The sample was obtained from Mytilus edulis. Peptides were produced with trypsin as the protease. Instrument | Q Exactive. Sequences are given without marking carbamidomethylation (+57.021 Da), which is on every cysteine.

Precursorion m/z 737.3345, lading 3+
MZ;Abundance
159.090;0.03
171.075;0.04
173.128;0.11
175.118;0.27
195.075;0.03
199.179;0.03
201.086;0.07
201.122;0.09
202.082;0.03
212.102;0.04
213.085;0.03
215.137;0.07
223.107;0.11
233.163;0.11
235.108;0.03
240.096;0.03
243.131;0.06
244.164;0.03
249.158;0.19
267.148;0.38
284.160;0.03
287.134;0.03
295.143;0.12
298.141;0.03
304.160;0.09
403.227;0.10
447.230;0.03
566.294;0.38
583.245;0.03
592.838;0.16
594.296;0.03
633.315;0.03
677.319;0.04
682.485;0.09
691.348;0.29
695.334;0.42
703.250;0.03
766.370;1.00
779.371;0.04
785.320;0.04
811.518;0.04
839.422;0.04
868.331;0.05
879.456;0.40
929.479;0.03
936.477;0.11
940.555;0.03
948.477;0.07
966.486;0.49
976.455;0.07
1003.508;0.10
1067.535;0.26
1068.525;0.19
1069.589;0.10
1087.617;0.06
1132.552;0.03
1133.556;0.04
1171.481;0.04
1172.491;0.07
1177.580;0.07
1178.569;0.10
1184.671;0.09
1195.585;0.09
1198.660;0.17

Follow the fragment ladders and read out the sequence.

Precursor: m/z 737.3345; charge: 3+; neutral mass: 2208.982 Da.

We read the y series from the C-terminus, starting from water plus a proton (19.018):
y1 175.118: +156.100 = R
y2 304.160: +129.042 = E
y3 403.227: +99.067 = V
y4 566.294: +163.067 = Y
y5 695.334: +129.040 = E
y6 766.370: +71.036 = A
y7 879.456: +113.086 = L/I
y8 966.486: +87.030 = S
y9 1067.535: +101.049 = T
y10 1195.585: +128.050 = Q
Subtract the last y ion from the whole peptide (MH+): 1014.40 = residues left unassigned

Series: b; read from: N-terminus; start: a proton (1.007):
b2 295.143: +294.136 = possibly F + F
b ion 583.245: +288.102 = a gap (could be C(+57.02) + Q, in either order)

b 583.245 plus y 1195.585 differs from the neutral mass plus two protons by 432.17 = residues left unassigned

These steps get as far as {294.136}{288.102}{432.17}QTSLAEYVER, leaving the gaps open. L stands for leucine or isoleucine, which have the same mass.

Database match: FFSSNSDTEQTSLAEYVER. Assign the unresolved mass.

294.136 Da is FF, whose residues add up to 294.137.
288.102 Da is SSN, whose residues add up to 288.107.
432.17 Da is SDTE, whose residues add up to 432.149.
Whole peptide: calculated 2208.981 Da, measured 2208.982.

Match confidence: 99%
Peak assignments: int. SL-CO (173.13), y1 (175.12), int. AE (201.09), int. SL (201.12), int. SN (202.08), int. FS (235.11), a2 (267.15), y2-NH3 (287.13), b2 (295.14), y2 (304.16), y3 (403.23), y4 (566.29), b5 (583.25), y5-H2O (677.32), y5 (695.33), y6 (766.37), y7 (879.46), y8-H2O (948.48), y8 (966.49), y9 (1067.54), y10-H2O (1177.58), y10-NH3 (1178.57), y10 (1195.59)